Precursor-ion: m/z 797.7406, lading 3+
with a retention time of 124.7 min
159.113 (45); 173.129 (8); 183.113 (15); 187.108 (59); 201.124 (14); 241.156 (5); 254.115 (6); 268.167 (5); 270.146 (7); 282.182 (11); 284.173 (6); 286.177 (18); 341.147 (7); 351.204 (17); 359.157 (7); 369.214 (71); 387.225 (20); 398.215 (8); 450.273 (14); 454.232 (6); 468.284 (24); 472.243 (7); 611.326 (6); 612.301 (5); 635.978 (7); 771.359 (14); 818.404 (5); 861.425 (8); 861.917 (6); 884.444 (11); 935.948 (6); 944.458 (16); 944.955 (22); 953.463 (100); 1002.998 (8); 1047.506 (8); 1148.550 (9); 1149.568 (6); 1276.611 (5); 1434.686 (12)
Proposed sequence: SVVTVPSSSLGTQTYIC(cam)NVNHK
Confidence: 0.99
Modifications: carbamidomethylation on C17; Monoisotopic mass: 2390.1900 Da; Matched intensity: 83%; Cleavages seen: 14 of 21; Stretches of unproven order: S1-V2, P6-S7, S8-L10, G11-T12, N18-V19, H21-K22
Annotation:
  284.173 y2
  398.215 y3
  611.326 y5
  771.359 y6
  884.444 y7
  1047.506 y8
  1148.550 y9
  1276.611 y10
  1434.686 y12
  861.425 y15(2+)
  953.463 y17(2+)
  1002.998 y18(2+)
  187.108 b2
  286.177 b3
  387.225 b4
  944.458 y17-H2O(2+)
  944.955 y17-NH3(2+)
  268.167 b3-H2O
  369.214 b4-H2O
  468.284 b5-H2O
  159.113 a2
  173.129 int(VT-CO)
  183.113 int(VT-H2O)
  201.124 int(VT)
  359.157 int(PSSS)
  472.243 int(PSSSL)

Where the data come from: Sample origin: Homo sapiens. The sample: material: colorectal tissue, microdissected cells (FFPE); clinical group: cancer. Fragmentation used: HCD.